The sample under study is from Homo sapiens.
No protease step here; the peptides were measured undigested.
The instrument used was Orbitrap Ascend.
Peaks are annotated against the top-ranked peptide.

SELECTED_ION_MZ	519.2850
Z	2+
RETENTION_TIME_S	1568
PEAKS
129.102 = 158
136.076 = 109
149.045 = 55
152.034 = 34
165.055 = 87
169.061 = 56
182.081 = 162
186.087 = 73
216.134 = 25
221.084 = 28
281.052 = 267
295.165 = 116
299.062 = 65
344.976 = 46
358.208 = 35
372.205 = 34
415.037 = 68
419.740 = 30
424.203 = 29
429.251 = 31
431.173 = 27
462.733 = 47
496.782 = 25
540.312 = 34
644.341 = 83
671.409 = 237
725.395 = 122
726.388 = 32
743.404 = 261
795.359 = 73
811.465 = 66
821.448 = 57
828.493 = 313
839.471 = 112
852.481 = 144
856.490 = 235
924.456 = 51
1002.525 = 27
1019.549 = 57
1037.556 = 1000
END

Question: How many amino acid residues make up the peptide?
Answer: It contains 9 residues.

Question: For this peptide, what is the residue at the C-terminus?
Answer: Tyrosine [Y].

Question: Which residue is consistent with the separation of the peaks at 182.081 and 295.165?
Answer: Taking the difference yields 113.084, in agreement with leucine or isoleucine (L/I), residue mass 113.084.

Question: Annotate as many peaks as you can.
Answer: 136.076 = immonium Y, 169.061 = b2-NH3, 182.081 = y1, 186.087 = b2, 295.165 = y2, 372.205 = b7 2+, 419.740 = b8-H2O 2+, 644.341 = b6, 725.395 = b7-H2O, 743.404 = b7, 828.493 = a8, 839.471 = b8-NH3, 852.481 = y7, 856.490 = b8

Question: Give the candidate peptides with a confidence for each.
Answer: GQSKDKVIY
Match probability: 99%

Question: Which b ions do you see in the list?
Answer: b2, b6, b7 and b8.

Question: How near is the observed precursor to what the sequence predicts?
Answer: Theoretical m/z 519.2849; mass error +0.1 ppm.